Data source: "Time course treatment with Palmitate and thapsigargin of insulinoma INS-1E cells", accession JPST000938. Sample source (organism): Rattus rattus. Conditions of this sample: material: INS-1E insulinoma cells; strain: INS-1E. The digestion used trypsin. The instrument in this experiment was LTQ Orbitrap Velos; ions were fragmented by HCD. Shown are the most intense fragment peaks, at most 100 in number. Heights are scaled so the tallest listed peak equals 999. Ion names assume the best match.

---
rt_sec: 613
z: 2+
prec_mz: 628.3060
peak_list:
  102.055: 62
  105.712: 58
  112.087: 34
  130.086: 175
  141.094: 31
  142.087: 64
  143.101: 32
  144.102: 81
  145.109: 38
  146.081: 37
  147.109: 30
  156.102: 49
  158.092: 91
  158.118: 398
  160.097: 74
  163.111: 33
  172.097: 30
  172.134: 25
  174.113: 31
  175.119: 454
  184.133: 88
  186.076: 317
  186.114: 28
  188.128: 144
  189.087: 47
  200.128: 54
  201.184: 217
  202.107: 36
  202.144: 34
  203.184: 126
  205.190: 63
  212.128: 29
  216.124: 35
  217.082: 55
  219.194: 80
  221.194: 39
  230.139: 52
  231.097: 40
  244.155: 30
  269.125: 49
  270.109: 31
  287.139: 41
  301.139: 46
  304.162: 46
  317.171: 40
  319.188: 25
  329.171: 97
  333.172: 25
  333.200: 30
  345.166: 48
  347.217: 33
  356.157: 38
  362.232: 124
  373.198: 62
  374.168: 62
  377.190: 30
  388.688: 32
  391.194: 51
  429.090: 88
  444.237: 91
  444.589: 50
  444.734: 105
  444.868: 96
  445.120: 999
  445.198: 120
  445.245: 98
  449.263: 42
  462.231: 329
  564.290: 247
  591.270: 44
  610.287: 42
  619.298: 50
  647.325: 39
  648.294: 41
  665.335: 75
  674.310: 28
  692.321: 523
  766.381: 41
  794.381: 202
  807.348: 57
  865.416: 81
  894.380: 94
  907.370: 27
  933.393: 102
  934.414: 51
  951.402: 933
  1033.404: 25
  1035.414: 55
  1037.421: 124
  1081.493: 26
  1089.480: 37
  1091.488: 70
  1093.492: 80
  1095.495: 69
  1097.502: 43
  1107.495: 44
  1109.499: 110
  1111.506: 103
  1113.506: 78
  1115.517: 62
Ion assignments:
175.119 y1
304.162 y2
391.194 y3
462.231 y4
591.270 y5
692.321 y6
807.348 y7
894.380 y8
362.232 b1
449.263 b2
564.290 b3
665.335 b4
794.381 b5
865.416 b6
1081.493 b8
158.092 y1-NH3
287.139 y2-NH3
374.168 y3-NH3
445.198 y4-NH3
674.310 y6-H2O
647.325 b4-H2O
766.381 a5
619.298 prec-H2O^2
102.055 Imm-E
112.087 Imm-R-NH3
Candidates:
1. (itraq8)-GSDTEASER (confidence 0.99)
Elemental formula: C42[13C]7H82N15[15N]O22; Mass error: -1.6 ppm; Share of listed intensity explained: 30%; Bond coverage: 8 of 8; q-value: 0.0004; Neutral mass: 1254.597 Da; Order taken from the database: none